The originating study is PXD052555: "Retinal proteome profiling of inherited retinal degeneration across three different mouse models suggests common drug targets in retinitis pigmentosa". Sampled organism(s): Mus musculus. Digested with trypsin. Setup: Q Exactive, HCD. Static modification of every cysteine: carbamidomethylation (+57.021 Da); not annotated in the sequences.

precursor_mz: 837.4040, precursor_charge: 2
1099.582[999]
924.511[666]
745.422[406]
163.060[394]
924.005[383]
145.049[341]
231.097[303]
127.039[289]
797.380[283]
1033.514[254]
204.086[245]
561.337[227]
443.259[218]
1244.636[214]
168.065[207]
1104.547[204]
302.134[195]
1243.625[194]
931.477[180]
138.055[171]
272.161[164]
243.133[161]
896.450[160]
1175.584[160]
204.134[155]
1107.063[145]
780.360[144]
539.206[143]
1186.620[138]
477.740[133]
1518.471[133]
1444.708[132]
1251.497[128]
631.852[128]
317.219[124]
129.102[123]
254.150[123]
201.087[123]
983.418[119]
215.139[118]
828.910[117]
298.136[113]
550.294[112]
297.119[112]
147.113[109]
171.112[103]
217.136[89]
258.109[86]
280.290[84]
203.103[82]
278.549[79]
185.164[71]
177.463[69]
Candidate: TEAEGSPAGEPSPFLGK
Estimated probability: 99%
Modified residues: none
Elemental formula: C73H112N18O27
Calculated mass: 1672.7944 Da
Precursor mass error: -0.6 ppm
Share of listed intensity explained: 35%
Backbone bonds with an ion: 11 of 16
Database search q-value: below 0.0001
Species: Mus musculus
Residues the ladder does not order: T1-E2, P7-A8, G9-E10, P11-S12, P13-F14
Peaks accounted for: 129.102 -> y1-H2O; 147.113 -> y1; 203.103 -> a2; 204.134 -> y2; 231.097 -> b2; 258.109 -> int(AEG); 302.134 -> b3; 317.219 -> y3; 550.294 -> y11++; 561.337 -> y5; 745.422 -> y7; 931.477 -> y9; 1099.582 -> y11; 1186.620 -> y12; 1243.625 -> y13; 1244.636 -> y13 13C